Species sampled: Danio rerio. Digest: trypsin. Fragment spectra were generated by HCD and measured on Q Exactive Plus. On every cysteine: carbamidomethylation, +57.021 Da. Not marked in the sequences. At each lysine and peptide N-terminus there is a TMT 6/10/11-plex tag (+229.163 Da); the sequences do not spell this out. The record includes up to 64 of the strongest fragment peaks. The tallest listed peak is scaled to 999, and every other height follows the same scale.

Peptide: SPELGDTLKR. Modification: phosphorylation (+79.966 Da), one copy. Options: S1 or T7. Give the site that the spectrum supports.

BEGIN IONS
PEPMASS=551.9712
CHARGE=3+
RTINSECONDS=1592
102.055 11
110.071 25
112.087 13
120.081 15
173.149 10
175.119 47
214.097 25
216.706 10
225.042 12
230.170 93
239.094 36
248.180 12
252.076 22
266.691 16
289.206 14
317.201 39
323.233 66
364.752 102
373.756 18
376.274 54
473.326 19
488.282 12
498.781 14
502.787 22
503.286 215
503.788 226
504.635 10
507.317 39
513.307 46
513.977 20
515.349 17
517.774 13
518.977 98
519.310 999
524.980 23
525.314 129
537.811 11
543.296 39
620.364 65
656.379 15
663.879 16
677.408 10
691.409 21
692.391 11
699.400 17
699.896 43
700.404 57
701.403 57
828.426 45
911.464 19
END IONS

Position of the modification: T7. Written out: SPELGDT[+79.9663]LKR. Take b(1) at 317.201, b(3) at 543.296 and b(6) at 828.426: this evidence fits T7 and not S1.

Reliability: 99%
Fragment assignments: 102.055 imm. E | 112.087 imm. R-NH3 | 175.119 y(1) | 230.170 cleaved tag | 266.691 y(2)^2+ | 289.206 a(1) | 317.201 b(1) | 323.233 y(3)^2+ | 364.752 y(4)-H3PO4^2+ | 507.317 y(7)-H3PO4^2+ | 515.349 y(2)-NH3 | 519.310 precursor-H3PO4^3+ | 543.296 b(3) | 620.364 y(9)-H3PO4^2+ | 656.379 b(4) | 691.409 b(9)-H3PO4^2+ | 828.426 b(6) | 911.464 b(7)-H3PO4